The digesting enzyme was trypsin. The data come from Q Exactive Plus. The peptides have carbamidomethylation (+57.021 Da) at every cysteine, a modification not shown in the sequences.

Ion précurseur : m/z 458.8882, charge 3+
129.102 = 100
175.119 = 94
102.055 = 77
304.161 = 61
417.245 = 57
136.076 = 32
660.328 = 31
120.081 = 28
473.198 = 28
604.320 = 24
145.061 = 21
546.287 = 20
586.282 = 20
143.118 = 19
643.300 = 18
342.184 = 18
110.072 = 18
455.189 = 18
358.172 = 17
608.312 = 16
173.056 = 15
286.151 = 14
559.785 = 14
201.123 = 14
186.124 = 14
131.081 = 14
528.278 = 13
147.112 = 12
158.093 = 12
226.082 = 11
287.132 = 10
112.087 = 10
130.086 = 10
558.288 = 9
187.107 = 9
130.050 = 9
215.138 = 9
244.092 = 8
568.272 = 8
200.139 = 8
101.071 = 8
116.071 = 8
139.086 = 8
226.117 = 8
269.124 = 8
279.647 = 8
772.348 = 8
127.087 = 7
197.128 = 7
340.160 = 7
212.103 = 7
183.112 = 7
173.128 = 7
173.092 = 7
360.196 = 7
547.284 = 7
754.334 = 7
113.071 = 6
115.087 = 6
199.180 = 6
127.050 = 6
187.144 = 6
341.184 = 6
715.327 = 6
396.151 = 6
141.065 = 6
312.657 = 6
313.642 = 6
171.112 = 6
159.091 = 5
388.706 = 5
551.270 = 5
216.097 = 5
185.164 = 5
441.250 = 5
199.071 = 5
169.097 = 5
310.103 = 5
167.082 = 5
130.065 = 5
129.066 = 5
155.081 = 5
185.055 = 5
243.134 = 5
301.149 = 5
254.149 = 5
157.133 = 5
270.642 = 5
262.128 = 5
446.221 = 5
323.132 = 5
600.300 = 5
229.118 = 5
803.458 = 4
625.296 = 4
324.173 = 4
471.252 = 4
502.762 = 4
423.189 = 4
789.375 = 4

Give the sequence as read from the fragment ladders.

At charge 3+, a precursor m/z of 458.8882 gives a neutral mass of 1373.643 Da.

Reading from the C-terminal end, the y series starts at water plus a proton (19.018):
y1 175.119: +156.101 = R
y2 304.161: +129.042 = E
y3 417.245: +113.084 = L/I
y4 546.287: +129.042 = E
y5 660.328: +114.041 = N
y6 789.375: +129.047 = E
Step from the last y ion to MH+: 585.28 = residues not identified by this step

b ions read from the N-terminal end; the starting point is a proton (1.007):
b2 173.056: +172.049 = possibly D + G (order not shown)
b4 358.172: +185.116 = possibly G + K (order not shown)
b5 473.198: +115.026 = D
b6 586.282: +113.084 = L/I
b7 715.327: +129.045 = E

What the steps support is {172.049}{185.116}DLENELER; they leave the rest open. Read L as L or I.

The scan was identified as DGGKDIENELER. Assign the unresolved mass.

DG weighs 172.048, for the gap of 172.049.
GK weighs 185.116, for the gap of 185.116.
Calculated mass 1373.642 Da; observed 1373.643 Da.

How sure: 0.99
Fragment annotation:
- immonium E, 102.06
- immonium R-17, 112.09
- a2, 145.06
- y1-17, 158.09
- b2, 173.06
- y1, 175.12
- y2-18, 286.15
- y2-17, 287.13
- int(GKD), 301.15
- y2, 304.16
- b4-18, 340.16
- b4, 358.17
- y3, 417.25
- b5-18, 455.19
- b5, 473.20
- y4-18, 528.28
- y4, 546.29
- a6, 558.29
- b6-18, 568.27
- b6, 586.28
- y5-17, 643.30
- y5, 660.33
- b7, 715.33
- y6-17, 772.35
- y6, 789.38